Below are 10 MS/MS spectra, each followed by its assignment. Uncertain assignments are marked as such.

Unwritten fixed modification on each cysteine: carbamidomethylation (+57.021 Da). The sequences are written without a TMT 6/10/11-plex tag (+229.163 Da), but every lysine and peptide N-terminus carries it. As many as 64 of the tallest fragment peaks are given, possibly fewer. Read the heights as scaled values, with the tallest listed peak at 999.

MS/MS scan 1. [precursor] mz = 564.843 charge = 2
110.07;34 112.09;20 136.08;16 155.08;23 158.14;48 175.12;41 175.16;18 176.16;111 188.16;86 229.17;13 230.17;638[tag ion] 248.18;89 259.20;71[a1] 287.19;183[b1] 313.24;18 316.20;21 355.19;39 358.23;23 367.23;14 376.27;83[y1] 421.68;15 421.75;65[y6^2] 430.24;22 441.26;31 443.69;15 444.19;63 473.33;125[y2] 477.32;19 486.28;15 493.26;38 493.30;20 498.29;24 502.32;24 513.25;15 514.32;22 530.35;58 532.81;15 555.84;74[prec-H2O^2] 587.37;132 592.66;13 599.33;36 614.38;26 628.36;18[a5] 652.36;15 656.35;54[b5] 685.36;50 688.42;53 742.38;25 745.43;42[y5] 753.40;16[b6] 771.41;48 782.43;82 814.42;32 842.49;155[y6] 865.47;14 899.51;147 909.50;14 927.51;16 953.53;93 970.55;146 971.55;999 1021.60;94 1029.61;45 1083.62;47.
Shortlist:
#1 GPANSPK [0.30]
Measured neutral mass: 1127.671 Da

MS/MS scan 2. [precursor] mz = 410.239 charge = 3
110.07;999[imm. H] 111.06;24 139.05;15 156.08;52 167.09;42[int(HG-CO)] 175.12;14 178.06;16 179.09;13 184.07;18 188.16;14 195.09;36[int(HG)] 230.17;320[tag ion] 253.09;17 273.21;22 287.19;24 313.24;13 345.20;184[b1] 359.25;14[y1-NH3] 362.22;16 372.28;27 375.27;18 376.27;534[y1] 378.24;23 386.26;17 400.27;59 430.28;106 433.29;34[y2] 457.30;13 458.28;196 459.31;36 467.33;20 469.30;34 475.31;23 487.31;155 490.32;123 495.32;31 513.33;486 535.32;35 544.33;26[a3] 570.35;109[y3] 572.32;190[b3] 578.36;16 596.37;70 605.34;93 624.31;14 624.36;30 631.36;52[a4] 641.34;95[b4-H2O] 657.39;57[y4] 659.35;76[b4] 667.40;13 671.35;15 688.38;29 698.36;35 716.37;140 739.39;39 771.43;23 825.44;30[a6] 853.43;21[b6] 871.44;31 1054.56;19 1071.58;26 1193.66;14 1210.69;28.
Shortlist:
#1 DNLSHGK [0.55]
#2 DLNSHGK [0.20]
Measured neutral mass: 1227.695 Da

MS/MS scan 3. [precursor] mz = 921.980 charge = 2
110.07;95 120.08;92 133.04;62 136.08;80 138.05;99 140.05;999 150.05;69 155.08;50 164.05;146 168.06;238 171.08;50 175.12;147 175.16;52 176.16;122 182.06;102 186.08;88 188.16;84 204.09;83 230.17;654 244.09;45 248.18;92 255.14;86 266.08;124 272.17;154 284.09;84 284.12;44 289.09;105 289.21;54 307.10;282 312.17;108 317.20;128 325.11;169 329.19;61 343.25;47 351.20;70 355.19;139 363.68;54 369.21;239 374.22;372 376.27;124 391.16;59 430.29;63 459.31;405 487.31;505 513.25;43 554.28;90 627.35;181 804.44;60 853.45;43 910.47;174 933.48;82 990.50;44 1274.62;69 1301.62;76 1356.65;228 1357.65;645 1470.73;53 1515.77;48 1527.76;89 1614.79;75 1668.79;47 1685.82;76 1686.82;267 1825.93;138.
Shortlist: unidentified
Measured neutral mass: 1841.945 Da

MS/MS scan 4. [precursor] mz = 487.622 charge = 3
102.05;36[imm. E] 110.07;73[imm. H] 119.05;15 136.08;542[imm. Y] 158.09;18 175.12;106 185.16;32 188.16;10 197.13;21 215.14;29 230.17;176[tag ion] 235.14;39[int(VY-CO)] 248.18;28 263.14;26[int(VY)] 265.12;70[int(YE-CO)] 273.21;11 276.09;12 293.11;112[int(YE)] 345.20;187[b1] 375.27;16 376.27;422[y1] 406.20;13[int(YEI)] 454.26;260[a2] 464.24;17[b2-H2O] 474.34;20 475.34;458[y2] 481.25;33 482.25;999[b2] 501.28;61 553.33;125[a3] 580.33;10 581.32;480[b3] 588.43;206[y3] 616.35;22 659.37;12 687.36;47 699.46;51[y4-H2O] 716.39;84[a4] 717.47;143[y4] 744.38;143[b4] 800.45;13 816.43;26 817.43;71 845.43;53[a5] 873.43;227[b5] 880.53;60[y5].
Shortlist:
#1 DHVYEIVK [0.99]
Cleavages seen: 7 of 7 | Measured neutral mass: 1459.844 Da | Order taken from the database: none

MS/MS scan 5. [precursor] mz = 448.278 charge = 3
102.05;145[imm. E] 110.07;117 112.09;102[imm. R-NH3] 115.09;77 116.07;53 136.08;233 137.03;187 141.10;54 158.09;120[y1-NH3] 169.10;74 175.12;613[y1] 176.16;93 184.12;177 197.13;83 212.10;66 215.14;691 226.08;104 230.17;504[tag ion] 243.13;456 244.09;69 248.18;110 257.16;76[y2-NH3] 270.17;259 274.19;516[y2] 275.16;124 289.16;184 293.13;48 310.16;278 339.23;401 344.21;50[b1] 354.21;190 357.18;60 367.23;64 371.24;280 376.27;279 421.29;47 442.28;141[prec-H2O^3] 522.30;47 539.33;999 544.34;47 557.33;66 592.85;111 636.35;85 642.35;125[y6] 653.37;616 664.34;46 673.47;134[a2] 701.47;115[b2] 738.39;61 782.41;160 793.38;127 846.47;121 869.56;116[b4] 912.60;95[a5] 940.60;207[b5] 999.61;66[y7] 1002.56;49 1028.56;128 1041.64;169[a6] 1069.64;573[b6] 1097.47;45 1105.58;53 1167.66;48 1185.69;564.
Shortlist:
#1 NKPAAEVR [0.85]
Cleavages seen: 6 of 7 | Measured neutral mass: 1341.812 Da | Order taken from the database: P3-A4

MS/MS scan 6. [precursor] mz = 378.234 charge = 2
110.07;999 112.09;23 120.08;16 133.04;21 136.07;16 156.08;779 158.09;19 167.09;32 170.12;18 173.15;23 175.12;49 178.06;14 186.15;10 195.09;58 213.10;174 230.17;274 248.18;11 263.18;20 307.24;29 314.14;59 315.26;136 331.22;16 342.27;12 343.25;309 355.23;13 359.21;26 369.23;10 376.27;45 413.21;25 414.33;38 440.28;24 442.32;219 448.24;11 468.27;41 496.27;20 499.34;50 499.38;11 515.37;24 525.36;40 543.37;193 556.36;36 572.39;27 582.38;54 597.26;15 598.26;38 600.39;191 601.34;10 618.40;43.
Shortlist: not identified
Measured neutral mass: 754.453 Da

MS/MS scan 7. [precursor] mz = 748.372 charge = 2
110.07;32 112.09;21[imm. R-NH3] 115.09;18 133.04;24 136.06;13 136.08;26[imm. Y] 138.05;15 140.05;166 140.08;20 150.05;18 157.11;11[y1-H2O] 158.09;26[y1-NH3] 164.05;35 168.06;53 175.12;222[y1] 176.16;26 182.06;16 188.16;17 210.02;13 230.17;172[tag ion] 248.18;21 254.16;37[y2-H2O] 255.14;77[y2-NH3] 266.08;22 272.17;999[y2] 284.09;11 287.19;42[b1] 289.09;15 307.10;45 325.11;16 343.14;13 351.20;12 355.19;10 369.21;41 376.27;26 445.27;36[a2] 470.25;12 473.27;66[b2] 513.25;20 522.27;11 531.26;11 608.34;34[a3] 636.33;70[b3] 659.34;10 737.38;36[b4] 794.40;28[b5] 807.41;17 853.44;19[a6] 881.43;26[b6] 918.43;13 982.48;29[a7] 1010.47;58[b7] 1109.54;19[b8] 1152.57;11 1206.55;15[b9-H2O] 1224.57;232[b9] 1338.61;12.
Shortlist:
#1 GWYTGSEVDPR [0.99]
Cleavages seen: 10 of 10 | Measured neutral mass: 1494.729 Da | Order taken from the database: none

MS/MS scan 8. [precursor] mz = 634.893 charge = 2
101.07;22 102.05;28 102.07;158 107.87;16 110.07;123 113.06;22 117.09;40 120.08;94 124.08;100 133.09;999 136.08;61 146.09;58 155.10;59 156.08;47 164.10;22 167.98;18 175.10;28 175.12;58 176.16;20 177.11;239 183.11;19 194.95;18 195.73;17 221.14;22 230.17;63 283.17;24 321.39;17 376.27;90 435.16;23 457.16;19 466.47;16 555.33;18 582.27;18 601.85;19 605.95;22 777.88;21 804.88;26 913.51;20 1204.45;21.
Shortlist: no peptide assigned
Measured neutral mass: 1267.771 Da

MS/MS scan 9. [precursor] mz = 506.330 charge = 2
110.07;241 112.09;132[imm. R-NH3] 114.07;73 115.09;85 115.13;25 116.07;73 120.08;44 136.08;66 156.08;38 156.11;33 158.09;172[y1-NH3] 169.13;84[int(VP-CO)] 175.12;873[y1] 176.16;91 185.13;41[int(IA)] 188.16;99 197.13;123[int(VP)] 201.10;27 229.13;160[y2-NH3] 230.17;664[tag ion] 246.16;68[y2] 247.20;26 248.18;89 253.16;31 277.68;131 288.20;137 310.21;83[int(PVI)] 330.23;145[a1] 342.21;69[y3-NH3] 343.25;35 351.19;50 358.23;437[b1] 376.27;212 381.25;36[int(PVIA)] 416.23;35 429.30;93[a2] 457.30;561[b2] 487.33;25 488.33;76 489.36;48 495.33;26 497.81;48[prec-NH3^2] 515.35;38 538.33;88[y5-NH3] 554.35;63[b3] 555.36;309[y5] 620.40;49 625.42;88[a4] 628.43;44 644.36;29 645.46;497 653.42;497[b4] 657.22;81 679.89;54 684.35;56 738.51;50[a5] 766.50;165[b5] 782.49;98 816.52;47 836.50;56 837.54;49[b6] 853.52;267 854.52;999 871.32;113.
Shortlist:
#1 QVPVIAR [0.85]
Cleavages seen: 6 of 6 | Measured neutral mass: 1010.645 Da | Order taken from the database: none

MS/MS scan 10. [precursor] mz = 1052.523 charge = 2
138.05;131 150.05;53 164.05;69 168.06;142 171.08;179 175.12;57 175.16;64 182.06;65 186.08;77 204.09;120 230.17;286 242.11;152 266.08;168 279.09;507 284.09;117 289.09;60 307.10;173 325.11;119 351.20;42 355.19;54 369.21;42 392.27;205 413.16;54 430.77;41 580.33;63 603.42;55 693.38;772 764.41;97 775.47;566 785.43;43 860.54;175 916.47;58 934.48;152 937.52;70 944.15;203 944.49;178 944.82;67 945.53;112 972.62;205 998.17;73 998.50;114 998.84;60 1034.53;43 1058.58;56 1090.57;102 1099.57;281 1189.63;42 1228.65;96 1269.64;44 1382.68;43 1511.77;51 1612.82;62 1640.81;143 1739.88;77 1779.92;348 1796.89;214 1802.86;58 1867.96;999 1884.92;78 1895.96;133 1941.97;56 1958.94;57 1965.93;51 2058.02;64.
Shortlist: unknown
Measured neutral mass: 2103.031 Da

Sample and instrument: The specimen is from Nematostella vectensis. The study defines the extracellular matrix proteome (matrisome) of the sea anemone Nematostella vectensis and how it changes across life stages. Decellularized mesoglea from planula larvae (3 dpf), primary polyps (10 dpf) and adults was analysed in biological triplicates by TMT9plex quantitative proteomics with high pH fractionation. Proteins were proteolysed with trypsin. The data come from Q Exactive.